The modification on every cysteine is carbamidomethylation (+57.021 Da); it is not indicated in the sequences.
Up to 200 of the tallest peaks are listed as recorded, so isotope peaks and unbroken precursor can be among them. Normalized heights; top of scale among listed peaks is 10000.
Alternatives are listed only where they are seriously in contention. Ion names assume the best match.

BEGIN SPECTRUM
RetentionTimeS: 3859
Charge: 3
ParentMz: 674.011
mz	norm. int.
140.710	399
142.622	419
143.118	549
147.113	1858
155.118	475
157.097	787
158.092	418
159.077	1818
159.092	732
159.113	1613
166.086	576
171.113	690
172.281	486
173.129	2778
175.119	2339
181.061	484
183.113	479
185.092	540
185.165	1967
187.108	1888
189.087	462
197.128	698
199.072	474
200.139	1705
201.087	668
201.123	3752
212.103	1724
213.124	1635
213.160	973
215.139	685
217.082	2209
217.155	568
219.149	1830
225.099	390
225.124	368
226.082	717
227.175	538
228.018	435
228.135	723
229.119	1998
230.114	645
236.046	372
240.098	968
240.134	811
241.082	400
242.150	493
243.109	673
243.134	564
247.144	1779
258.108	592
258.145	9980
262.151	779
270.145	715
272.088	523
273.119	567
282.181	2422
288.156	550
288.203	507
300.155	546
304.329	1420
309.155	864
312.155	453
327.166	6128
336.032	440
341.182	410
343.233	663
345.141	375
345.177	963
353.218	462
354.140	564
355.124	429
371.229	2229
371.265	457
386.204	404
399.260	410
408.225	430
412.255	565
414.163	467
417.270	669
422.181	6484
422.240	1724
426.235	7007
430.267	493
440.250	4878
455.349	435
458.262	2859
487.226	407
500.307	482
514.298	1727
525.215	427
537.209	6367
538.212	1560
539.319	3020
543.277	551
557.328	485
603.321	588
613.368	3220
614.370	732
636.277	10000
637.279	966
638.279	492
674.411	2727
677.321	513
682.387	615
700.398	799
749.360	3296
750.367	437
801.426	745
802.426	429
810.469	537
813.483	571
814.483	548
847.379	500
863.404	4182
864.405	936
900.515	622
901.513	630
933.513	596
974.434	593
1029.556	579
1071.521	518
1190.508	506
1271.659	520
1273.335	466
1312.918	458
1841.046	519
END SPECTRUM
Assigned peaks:
m/z 158.092: y_1-17
m/z 175.119: y_1
m/z 213.124: b_2-17
m/z 262.151: y_2
m/z 270.145: b_3-17
m/z 273.119: int TGN
m/z 288.156: int SLS
m/z 345.141: int SEQ
m/z 386.204: int TGNL
m/z 422.181: y_3
m/z 487.226: y_8-18^2
m/z 514.298: b_5
m/z 537.209: y_4
m/z 538.212: y_4 M+1
m/z 613.368: b_6
m/z 614.370: b_6 M+1
m/z 636.277: y_5
m/z 637.279: y_5 M+1
m/z 638.279: y_5 M+2
m/z 682.387: b_7-18
m/z 700.398: b_7
m/z 749.360: y_6
m/z 750.367: y_6 M+1
m/z 813.483: b_8
m/z 814.483: b_8 M+1
m/z 863.404: y_7
m/z 864.405: y_7 M+1
m/z 900.515: b_9
m/z 901.513: b_9 M+1
m/z 974.434: y_8-17
m/z 1029.556: b_10
m/z 1190.508: y_10-17
m/z 1271.659: b_12
Leading candidate: KTGNLVSLSEQNLVDCSR
How sure: 0.99
Modifications: only the fixed ones
Calculated mass: 2019.0055 Da
Intensity explained: 33%
Cleavages seen: 13 of 17
Order taken from the database: K1-L5

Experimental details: Enzyme used for proteolysis: trypsin. Source instrument: Q Exactive.